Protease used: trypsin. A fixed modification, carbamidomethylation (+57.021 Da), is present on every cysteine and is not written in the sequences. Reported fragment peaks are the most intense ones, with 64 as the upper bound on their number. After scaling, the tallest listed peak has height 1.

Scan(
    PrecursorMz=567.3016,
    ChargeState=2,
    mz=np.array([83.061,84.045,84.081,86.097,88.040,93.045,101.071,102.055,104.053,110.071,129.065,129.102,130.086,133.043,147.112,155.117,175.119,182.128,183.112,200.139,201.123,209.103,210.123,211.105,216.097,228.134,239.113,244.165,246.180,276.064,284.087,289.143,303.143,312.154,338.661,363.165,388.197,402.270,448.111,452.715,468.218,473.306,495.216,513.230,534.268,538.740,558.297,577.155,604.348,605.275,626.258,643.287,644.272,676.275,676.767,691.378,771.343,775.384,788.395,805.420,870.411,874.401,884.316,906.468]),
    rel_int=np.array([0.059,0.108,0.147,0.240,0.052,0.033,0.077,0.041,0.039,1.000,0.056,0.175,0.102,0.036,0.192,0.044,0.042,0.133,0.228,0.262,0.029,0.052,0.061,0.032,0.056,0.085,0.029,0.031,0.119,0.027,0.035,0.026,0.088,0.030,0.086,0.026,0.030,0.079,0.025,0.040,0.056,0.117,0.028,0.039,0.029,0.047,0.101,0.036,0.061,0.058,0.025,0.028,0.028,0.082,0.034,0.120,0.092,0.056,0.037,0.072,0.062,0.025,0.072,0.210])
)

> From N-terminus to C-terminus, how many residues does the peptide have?
The peptide has 11 residues.

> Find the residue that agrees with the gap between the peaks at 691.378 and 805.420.
That is a gap of 114.042, so it matches asparagine (N) (residue mass 114.043).

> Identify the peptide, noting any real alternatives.
QVTNSMAGVVK, probability 99%

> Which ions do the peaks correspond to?
y(1) +K at 147.112; y(2) +V at 246.180; y(4) +GV at 402.270; y(5) +A at 473.306; y(6) +M at 604.348; y(7) +S at 691.378; y(8) +N at 805.420; y(9) +T at 906.468; b(2) +QV at 228.134; y(1)-H2O at 129.102; y(1)-NH3 at 130.086; y(8)-NH3 at 788.395; b(2)-H2O at 210.123; b(2)-NH3 at 211.105; b(3)-NH3 at 312.154; b(5)-NH3 at 513.230; b(6)-H2O at 643.287; b(6)-NH3 at 644.272; b(8)-H2O at 771.343; b(9)-H2O at 870.411; a(1) at 101.071; a(2) at 200.139; precursor-H2O²⁺ at 558.297; Imm-Q-NH3 at 84.045; Imm-K-NH3 at 84.081; Imm-M at 104.053

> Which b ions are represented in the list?
b2.

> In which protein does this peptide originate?
Uncharacterized protein (5577267, Q16K46, Aedes aegypti), residues 89 to 99.

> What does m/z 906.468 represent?
m/z 906.468 = y(9); the last 9 residues (TNSMAGVVK), charge 1+.